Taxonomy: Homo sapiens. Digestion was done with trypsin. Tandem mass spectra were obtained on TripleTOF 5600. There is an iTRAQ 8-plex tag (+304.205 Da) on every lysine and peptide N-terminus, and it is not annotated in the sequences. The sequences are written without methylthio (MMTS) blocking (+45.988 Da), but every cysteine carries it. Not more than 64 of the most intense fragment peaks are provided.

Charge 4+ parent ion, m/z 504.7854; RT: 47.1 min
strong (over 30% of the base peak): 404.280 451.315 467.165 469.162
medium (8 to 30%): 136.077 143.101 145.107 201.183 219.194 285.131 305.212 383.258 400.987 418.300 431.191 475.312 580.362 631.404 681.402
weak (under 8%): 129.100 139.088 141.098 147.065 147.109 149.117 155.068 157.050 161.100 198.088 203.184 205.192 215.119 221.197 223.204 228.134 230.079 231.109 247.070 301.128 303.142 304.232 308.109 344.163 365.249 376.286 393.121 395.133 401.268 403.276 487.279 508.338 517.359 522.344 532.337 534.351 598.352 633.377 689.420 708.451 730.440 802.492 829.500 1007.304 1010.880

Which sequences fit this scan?
VINLNDNTFTEK
Confidence: 99%

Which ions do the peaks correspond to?
intact tag (305.212), a1 (376.286), b1 (404.280), y1 (451.315), b2 (517.359), y2 (580.362), b3 (631.404), y3 (681.402)

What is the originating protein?
Ran GTPase-activating protein 1 (RANGAP1, P46060), residues 240 to 251.